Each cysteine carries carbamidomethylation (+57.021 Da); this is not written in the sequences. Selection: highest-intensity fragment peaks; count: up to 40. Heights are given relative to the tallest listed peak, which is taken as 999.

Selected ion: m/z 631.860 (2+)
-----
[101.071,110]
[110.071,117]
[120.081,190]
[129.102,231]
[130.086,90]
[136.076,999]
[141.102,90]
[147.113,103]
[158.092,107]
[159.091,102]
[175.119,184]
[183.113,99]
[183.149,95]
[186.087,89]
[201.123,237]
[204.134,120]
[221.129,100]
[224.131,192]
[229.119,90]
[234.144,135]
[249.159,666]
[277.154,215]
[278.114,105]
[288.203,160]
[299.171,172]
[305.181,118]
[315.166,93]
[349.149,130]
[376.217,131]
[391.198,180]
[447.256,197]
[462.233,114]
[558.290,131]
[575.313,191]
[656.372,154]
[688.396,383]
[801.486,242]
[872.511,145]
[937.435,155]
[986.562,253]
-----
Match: IYNALLQAAASK
Confidence: very high
Mods: none
Formula: C57H95N15O17
Calculated monoisotopic mass: 1261.7030 Da
Intensity explained: 71%
Cleavages seen: 10 of 11
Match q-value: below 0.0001
Protein match: ATP synthase gamma chain (atpG, A0ABY6IES3)
Protein's organism: Streptomyces peucetius
Order not shown by the fragments: I1-Y2
Ions assigned: 136.076 [immonium Y], 249.159 [a2], 688.396 [b6], 986.562 [y10], 801.486 [y8], 129.102 [y1-H2O], 277.154 [b2], 447.256 [y5], 575.313 [b5], 391.198 [b3], 299.171 [int. NAL], 872.511 [y9], 234.144 [y2], 558.290 [b5-NH3], 376.217 [y4], 349.149 [int. YNA], 305.181 [y3], 462.233 [b4], 101.071 [immonium Q], 158.092 [int. NA-CO], 278.114 [int. YN], 147.113 [y1], 130.086 [y1-NH3], 186.087 [int. NA]

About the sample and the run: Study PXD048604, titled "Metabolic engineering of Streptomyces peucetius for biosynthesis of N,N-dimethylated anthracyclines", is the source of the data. The sample under study is from Streptomyces peucetius subsp. caesius. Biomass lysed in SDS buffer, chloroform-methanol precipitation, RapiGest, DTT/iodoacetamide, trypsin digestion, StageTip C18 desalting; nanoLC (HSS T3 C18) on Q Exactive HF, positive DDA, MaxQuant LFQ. Digest: trypsin. Peptides were fragmented with HCD and the spectra were recorded on Q Exactive HF.